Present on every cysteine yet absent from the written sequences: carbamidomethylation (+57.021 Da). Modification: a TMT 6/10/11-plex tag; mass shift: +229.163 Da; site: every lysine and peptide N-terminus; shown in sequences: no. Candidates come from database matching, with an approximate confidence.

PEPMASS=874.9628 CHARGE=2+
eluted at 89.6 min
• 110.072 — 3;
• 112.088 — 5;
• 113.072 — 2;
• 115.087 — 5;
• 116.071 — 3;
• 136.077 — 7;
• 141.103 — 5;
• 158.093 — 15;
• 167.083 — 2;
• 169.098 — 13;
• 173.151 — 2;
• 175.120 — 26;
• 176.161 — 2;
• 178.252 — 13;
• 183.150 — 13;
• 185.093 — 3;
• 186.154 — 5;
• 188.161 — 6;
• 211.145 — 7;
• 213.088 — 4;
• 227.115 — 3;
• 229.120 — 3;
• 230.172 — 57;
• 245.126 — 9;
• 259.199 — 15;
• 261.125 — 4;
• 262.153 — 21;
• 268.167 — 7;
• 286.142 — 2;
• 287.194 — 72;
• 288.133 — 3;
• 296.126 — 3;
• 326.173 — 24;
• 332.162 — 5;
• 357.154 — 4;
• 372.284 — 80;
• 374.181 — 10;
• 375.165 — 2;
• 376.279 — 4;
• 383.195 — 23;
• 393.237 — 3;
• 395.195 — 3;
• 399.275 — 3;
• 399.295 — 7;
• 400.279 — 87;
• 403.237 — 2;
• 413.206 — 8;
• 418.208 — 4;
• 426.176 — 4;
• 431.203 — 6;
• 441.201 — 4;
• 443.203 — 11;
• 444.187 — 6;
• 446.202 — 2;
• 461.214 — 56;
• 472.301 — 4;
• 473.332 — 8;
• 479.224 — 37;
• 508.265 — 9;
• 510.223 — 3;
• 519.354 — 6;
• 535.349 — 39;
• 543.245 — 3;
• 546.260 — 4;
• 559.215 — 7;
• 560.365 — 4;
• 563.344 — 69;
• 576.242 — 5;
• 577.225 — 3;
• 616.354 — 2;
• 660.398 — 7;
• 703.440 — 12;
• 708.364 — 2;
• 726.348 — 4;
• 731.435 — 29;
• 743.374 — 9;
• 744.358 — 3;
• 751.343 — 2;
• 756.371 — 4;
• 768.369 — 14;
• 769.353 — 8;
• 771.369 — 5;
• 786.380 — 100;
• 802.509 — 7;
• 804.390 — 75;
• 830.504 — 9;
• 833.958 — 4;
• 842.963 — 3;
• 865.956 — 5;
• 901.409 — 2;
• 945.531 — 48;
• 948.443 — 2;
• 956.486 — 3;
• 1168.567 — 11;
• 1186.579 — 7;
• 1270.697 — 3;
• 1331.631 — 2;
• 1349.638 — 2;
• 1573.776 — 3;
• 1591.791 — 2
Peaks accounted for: none made
Peptide: unknown
Measured neutral mass: 1747.911 Da

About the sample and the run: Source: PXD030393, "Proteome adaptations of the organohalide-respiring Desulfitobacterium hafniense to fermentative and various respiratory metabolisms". The biological material was derived from Desulfitobacterium hafniense DCB-2. Conditions of this sample: strain: DCB-2; material: cells; extract: OFF-Gel peptide fraction; fraction: 01. Protease: trypsin. Data were collected with HCD fragmentation on Orbitrap Fusion Lumos.